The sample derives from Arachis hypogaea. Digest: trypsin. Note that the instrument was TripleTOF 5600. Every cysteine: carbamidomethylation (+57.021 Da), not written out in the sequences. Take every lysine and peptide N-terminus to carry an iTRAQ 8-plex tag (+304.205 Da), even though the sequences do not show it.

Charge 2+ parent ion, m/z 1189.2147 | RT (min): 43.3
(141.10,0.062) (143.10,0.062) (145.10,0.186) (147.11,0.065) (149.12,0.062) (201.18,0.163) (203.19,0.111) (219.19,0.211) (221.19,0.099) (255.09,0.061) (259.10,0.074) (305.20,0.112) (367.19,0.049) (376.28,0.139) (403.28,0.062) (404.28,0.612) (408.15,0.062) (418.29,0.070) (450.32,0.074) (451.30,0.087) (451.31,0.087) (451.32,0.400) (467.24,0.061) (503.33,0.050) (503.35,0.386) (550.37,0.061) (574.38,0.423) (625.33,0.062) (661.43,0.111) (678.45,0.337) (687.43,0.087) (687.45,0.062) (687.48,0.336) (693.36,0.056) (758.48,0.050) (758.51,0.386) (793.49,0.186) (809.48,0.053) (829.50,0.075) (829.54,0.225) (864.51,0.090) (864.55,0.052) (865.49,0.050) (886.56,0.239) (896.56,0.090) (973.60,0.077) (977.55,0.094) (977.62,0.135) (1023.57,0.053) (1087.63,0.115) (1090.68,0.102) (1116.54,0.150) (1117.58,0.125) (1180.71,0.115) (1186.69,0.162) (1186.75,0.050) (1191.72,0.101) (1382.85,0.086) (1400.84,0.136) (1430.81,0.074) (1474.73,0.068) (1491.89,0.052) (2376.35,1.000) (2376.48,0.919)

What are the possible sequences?
VVALAAGSNVTLLADQVK [near certain]

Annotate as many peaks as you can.
y1 at 451.32, y2 at 550.37, y3 at 678.45, y4 at 793.49, y5 at 864.51, y6 at 977.62, y7 at 1090.68, y8 at 1191.72, y11 at 1491.89, b1 at 404.28, b2 at 503.35, b3 at 574.38, b4 at 687.48, b5 at 758.51, b6 at 829.54, b7 at 886.56, b8 at 973.60, b9 at 1087.63, b10 at 1186.69, b12 at 1400.84, y3-NH3 at 661.43, b12-H2O at 1382.85, a1 at 376.28, prec-NH3^2+ at 1180.71

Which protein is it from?
1-deoxy-D-xylulose-5-phosphate reductoisomerase (Ahy_A01g001970, A0A445EQ23), residues 105 to 122 (not unique: other genes encoding it, 1).

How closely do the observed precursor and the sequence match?
theoretical_mz=1189.2174; error=-2.2 ppm.

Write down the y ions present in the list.
y1, y2, y3, y4, y5, y6, y7, y8 and y11.

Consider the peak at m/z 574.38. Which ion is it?
The annotation at m/z 574.38 is b3, which stands for the first 3 residues (VVA), charge 1+.